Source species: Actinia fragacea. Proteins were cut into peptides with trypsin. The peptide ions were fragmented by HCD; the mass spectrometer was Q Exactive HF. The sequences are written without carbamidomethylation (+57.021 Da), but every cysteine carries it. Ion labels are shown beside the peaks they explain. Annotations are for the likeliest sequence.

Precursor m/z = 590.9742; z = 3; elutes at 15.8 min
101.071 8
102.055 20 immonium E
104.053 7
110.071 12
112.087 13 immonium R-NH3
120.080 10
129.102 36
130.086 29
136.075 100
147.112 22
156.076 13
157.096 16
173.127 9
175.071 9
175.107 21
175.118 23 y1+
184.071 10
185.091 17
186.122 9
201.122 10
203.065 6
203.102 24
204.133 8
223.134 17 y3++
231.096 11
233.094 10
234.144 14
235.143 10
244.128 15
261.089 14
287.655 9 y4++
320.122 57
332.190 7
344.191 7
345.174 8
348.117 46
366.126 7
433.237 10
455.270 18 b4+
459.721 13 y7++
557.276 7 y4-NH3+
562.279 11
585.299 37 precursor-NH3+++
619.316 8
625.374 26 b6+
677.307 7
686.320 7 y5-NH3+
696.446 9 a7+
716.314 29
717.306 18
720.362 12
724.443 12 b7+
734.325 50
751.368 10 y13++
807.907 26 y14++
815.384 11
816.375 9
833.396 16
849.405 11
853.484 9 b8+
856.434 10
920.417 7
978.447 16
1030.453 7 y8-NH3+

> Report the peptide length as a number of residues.
Residue count: 15.

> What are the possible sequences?
RLANIGVENTEENRR [99%]

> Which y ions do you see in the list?
y1, y3, y4, y7, y13 and y14.

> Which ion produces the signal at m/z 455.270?
Ion b4+ is the peak at m/z 455.270: the first 4 residues (RLAN), charge 1+.